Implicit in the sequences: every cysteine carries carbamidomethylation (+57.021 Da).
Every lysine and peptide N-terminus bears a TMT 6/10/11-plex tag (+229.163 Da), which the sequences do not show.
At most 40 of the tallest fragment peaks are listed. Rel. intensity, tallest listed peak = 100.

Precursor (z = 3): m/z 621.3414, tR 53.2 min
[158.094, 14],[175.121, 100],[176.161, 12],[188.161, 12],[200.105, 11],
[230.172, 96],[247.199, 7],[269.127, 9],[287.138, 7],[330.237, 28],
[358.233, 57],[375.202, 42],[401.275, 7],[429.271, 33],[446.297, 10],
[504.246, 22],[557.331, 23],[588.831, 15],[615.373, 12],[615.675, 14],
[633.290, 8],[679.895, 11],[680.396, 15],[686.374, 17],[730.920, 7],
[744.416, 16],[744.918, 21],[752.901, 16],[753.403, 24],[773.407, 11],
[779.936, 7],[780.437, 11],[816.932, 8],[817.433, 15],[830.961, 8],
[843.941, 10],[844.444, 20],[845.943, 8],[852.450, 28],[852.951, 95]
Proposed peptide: QAQESVKEEAER
Estimated probability: 99%
Next best: -
Elemental formula: C72[13C]8H134N20[15N]2O28
Matched intensity: 72%
Cleavages seen: 10 of 11
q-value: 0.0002
Taxon: Desulfitobacterium hafniense
Neutral mass: 1861.002 Da
Identified fragments:
[158.094, 14] (y1-NH3),[175.121, 100] (y1),[176.161, 12] (n/a),[188.161, 12] (n/a),[200.105, 11] (AQ internal),
[230.172, 96] (intact tag),[247.199, 7] (n/a),[269.127, 9] (n/a),[287.138, 7] (y2-NH3),[330.237, 28] (a1),
[358.233, 57] (b1),[375.202, 42] (y3),[401.275, 7] (a2),[429.271, 33] (b2),[446.297, 10] (n/a),
[504.246, 22] (y4),[557.331, 23] (b3),[588.831, 15] (y8(2+)),[615.373, 12] (b7(2+)),[615.675, 14] (precursor-NH3(3+)),
[633.290, 8] (y5),[679.895, 11] (b8(2+)),[680.396, 15] (b8(2+) M+1),[686.374, 17] (b4),[730.920, 7] (n/a),
[744.416, 16] (b9(2+)),[744.918, 21] (b9(2+) M+1),[752.901, 16] (y11(2+)),[753.403, 24] (y11(2+) M+1),[773.407, 11] (b5),
[779.936, 7] (b10(2+)),[780.437, 11] (b10(2+) M+1),[816.932, 8] (n/a),[817.433, 15] (n/a),[830.961, 8] (n/a),
[843.941, 10] (n/a),[844.444, 20] (n/a),[845.943, 8] (n/a),[852.450, 28] (n/a),[852.951, 95] (n/a)

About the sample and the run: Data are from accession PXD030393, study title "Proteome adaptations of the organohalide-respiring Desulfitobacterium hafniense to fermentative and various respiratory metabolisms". This one is from Desulfitobacterium hafniense DCB-2. Sample details: strain: DCB-2; material: cells; extract: OFF-Gel peptide fraction; fraction: 02. The enzyme used for digestion was trypsin. How were the spectra acquired? On Orbitrap Fusion Lumos, using HCD.